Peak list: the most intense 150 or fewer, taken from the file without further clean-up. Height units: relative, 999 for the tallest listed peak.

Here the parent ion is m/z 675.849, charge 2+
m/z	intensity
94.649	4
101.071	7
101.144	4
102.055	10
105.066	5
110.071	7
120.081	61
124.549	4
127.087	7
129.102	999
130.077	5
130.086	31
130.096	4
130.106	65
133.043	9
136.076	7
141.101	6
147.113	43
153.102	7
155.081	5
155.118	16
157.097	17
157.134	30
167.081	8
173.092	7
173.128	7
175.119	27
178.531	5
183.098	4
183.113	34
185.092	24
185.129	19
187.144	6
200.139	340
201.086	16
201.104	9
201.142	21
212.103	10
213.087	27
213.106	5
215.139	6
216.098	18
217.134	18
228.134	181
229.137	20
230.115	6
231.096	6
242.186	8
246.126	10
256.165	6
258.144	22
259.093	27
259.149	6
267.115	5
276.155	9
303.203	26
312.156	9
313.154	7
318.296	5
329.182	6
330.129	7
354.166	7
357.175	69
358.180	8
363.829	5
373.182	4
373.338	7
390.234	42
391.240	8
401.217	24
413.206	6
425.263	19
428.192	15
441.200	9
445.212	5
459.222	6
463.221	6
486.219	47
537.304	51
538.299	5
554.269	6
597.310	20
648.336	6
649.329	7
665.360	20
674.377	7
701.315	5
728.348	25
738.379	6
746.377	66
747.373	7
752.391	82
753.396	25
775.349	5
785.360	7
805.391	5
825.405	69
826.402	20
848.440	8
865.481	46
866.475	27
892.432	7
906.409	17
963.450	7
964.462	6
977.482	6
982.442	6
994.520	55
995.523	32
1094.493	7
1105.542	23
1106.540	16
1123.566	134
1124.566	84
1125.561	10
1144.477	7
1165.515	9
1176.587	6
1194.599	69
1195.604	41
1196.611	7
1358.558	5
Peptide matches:
1. [+57.0215]-VAEELSQFSGVK (probable)
Modifications: carbamidomethylation on the N-terminus | Elemental formula: C59H95N15O21 | Matched intensity: 74% | Backbone bonds with an ion: 10 of 11 | Observed mass: 1349.683 Da
Fragment annotation: [(129.102, "a1+"), (200.139, "a2+"), (228.134, "b2+"), (1123.566, "y10+"), (1124.566, "y10+ isotope"), (752.391, "y7+"), (357.175, "b3+"), (1194.599, "y11+"), (120.081, "F immonium"), (994.520, "y9+"), (537.304, "y5+"), (486.219, "b4+"), (865.481, "y8+"), (147.113, "y1+"), (390.234, "y4+"), (1195.604, "y11+ isotope"), (995.523, "y9+ isotope"), (130.086, "y1-NH3+"), (259.093, "internal EE"), (303.203, "y3+"), (753.396, "y7+ isotope"), (1105.542, "y10-H2O+"), (201.142, "a2+ isotope"), (665.360, "y6+"), (229.137, "b2+ isotope"), (216.098, "internal SQ"), (157.097, "b1+"), (1106.540, "y10-H2O+ isotope"), (201.086, "internal AE"), (102.055, "E immonium"), (1125.561, "y10+ 2nd isotope"), (391.240, "y4+ isotope"), (358.180, "b3+ isotope"), (330.129, "internal AEE"), (1196.611, "y11+ 2nd isotope"), (101.071, "Q immonium"), (173.092, "internal AE-CO"), (329.182, "a3+"), (1176.587, "y11-H2O+"), (648.336, "y6-NH3+"), (231.096, "internal EE-CO")]

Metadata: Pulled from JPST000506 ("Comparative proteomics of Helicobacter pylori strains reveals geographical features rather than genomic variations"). Conditions of this sample: organism: Helicobacter pylori. Digestion of the proteins employed trypsin.